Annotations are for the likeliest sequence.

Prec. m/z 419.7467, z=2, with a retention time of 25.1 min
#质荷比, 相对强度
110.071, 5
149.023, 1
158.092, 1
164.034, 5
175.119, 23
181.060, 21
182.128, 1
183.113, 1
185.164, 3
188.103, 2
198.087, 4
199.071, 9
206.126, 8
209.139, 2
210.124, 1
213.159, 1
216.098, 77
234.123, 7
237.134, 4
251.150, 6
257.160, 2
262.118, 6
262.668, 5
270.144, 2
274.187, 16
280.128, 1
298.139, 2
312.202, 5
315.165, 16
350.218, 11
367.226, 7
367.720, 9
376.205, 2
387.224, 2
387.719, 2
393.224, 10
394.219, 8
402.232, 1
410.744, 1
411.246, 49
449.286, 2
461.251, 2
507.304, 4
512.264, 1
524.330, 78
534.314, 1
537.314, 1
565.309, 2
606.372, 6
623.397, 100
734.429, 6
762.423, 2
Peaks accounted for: 175.119 [y(1) +R], 274.187 [y(2) +V], 411.246 [y(3) +H], 524.330 [y(4) +L], 262.668 [y(4)++], 623.397 [y(5) +V], 312.202 [y(5)++], 216.098 [b(2) +SQ], 315.165 [b(3) +V], 565.309 [b(5) +LH], 158.092 [y(1)-NH3], 257.160 [y(2)-NH3], 394.219 [y(3)-NH3], 507.304 [y(4)-NH3], 606.372 [y(5)-NH3], 734.429 [y(6)-NH3], 367.720 [y(6)-NH3++], 198.087 [b(2)-H2O], 199.071 [b(2)-NH3], 298.139 [b(3)-NH3], 188.103 [a(2)], 537.314 [a(5)], 410.744 [precursor-H2O++], 185.164 [internal VL-CO], 209.139 [internal HV-CO], 213.159 [internal VL], 237.134 [internal HV], 251.150 [internal LH], 350.218 [internal VLH], 449.286 [internal VLHV], 110.071 [imm H]
Match: SQVLHVR
Assignment confidence: 99%
Modifications: none
Theoretical neutral mass: 837.4821 Da
Bonds covered: 5 of 6
From protein: Ectonucleoside triphosphate diphosphohydrolase 7 (ENTPD7, Q9NQZ7)
Neutral mass: 837.479 Da
Residues the ladder does not order: S1-Q2

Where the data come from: Species sampled: Homo sapiens. How were the ions fragmented? By HCD.